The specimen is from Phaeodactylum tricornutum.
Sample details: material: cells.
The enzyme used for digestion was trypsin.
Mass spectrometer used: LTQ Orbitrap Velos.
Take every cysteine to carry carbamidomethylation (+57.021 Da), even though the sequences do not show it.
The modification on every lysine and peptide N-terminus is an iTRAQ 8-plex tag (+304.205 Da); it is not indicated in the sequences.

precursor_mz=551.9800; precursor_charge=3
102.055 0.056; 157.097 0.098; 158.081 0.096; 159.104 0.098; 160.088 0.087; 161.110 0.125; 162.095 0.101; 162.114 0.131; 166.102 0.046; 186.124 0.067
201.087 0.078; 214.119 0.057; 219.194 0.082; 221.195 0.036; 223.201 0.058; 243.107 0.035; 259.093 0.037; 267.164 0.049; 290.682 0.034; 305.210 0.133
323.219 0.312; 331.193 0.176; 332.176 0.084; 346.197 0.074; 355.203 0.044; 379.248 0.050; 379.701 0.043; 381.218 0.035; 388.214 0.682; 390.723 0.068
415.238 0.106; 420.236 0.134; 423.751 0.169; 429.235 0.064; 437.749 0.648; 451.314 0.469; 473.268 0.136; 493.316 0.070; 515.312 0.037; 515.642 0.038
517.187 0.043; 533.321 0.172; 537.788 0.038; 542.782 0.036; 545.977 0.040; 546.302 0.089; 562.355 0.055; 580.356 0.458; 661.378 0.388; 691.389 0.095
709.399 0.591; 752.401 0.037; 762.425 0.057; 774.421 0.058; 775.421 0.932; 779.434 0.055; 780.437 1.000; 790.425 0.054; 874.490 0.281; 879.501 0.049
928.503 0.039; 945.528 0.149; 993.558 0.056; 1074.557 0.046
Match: N(+0.98)LQNVAEEK
Probability correct: 0.99
Mods: deamidation on N1
Elemental formula: C57[13C]14H120N18[15N]2O24
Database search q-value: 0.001
From protein: Ribosomal protein L15 (PHATR_25714, B5Y502)
Neutral mass: 1652.918 Da
Fragment assignments:
- y1, 451.314
- y2, 580.356
- y2(2+), 290.682
- y3, 709.399
- y3(2+), 355.203
- y4, 780.437
- y4(2+), 390.723
- y5, 879.501
- y6, 993.558
- b1, 420.236
- b2, 533.321
- b3, 661.378
- b4, 775.421
- b5, 874.490
- b6, 945.528
- b7, 1074.557
- y2-18, 562.355
- y3-18, 691.389
- y3-18(2+), 346.197
- y4-18, 762.425
- b2-18, 515.312
- b6-17, 928.503
- precursor-18(3+), 545.977
- precursor-17(3+), 546.302
- internal NV-28, 186.124
- internal AE, 201.087
- internal NV, 214.119
- internal QN, 243.107
- internal EE, 259.093
- immonium E, 102.055
- cleaved tag, 305.210